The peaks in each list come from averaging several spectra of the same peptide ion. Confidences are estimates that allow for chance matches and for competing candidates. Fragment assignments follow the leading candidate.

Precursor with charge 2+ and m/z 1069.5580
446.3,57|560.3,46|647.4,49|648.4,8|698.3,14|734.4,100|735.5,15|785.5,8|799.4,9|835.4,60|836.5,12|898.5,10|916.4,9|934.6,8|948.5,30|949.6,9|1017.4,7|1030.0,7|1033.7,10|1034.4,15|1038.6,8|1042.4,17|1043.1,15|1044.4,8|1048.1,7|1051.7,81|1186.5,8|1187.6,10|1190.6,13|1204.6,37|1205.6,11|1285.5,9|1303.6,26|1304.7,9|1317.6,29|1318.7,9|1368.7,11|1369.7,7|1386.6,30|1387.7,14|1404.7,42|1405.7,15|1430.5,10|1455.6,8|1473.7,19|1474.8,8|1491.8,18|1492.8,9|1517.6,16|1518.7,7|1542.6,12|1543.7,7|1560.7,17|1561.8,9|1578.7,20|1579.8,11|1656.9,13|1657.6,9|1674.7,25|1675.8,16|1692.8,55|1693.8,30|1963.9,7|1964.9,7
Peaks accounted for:
446.3	y4
560.3	y5 +N
647.4	y6 +S
734.4	y7 +S
835.4	y8 +T
948.5	y9 +L
1204.6	y11 +QQ
1317.6	y12 +L
1517.6	y14 +SL
934.6	b9
1190.6	b11 +QQ
1303.6	b12 +L
1404.7	b13 +T
1491.8	b14 +S
1578.7	b15 +S
1692.8	b16 +N
1963.9	b19 +PSS
1186.5	y11-H2O
1187.6	y11-NH3
916.4	b9-H2O
1044.4	b10-H2O
1473.7	b14-H2O
1560.7	b15-H2O
648.4	y6 13C
735.5	y7 13C
836.5	y8 13C
949.6	y9 13C
1205.6	y11 13C
1304.7	b12 13C
1318.7	y12 13C
1405.7	b13 13C
1492.8	b14 13C
1518.7	y14 13C
1579.8	b15 13C
1693.8	b16 13C
1964.9	b19 13C
Plausible peptides: {"VFSSSLSLLQQLTSSNPSSR": "secure"}
Elemental formula: C91H152N26O33
Calculated mass: 2137.1015 Da
Explained intensity: 68%

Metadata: The analysed material came from Schizosaccharomyces pombe. Peptides were fragmented with CID. The fragment scans are low resolution (about ±0.5 m/z).